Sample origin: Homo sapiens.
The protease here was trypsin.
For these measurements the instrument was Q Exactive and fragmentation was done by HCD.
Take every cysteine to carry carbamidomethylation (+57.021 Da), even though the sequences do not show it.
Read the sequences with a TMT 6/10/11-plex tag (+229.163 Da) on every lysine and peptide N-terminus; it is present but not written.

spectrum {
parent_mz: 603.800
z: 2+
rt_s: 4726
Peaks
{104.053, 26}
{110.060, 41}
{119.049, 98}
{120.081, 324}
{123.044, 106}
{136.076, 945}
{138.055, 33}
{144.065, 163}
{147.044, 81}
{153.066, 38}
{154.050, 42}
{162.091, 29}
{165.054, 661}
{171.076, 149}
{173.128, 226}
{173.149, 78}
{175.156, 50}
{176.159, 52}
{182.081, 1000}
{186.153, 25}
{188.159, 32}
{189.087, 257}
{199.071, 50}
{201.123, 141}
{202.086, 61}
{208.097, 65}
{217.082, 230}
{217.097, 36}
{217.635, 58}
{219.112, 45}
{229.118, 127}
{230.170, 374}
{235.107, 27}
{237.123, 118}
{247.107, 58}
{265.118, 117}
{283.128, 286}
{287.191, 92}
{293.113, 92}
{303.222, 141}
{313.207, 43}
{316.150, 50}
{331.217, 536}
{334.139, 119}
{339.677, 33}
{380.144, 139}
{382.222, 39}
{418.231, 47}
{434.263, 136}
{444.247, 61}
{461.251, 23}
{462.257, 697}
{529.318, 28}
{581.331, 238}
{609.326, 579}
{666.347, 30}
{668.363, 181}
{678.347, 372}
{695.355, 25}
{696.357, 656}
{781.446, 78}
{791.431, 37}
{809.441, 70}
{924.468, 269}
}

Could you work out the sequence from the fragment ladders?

Precursor record: m/z 603.800 | charge 2+ | neutral mass 1205.585 Da.

b series, reading in from the N-terminus, initial value a proton (1.007):
b1 331.217: +330.210 = T with the terminal +229.16
b2 462.257: +131.040 = M
b3 609.326: +147.069 = F
b4 696.357: +87.031 = S
b5 809.441: +113.084 = L/I
b6 924.468: +115.027 = D
Going from the last b ion to the whole peptide (MH+ minus water): 264.11 = tentatively T + Y, order unknown

Sequence with mass gaps: TMFSLD[264.11]. L stands for leucine or isoleucine, which have the same mass.

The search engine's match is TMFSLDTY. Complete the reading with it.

264.11: TY, 264.111 by calculation
The peptide's calculated mass is 1205.584 Da.

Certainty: 0.99
Marked peaks:
| m/z | ion |
|---|---|
| 182.081 | y1 |
| 136.076 | Y immonium |
| 462.257 | b2 |
| 696.357 | b4 |
| 609.326 | b3 |
| 331.217 | b1 |
| 230.170 | cleaved tag |
| 678.347 | b4-H2O |
| 120.081 | F immonium |
| 283.128 | y2 |
| 924.468 | b6 |
| 189.087 | int DT-CO |
| 581.331 | a3 |
| 217.082 | int DT |
| 173.128 | int SL-CO |
| 668.363 | a4 |
| 201.123 | int SL |
| 303.222 | a1 |
| 380.144 | y3-H2O |
| 434.263 | a2 |
| 229.118 | int LD |
| 265.118 | y2-H2O |
| 781.446 | a5 |
| 809.441 | b5 |
| 444.247 | b2-H2O |
| 316.150 | int SLD |
| 199.071 | int DT-H2O |
| 791.431 | b5-H2O |
| 217.097 | int FS-H2O |
| 235.107 | int FS |
| 104.053 | M immonium |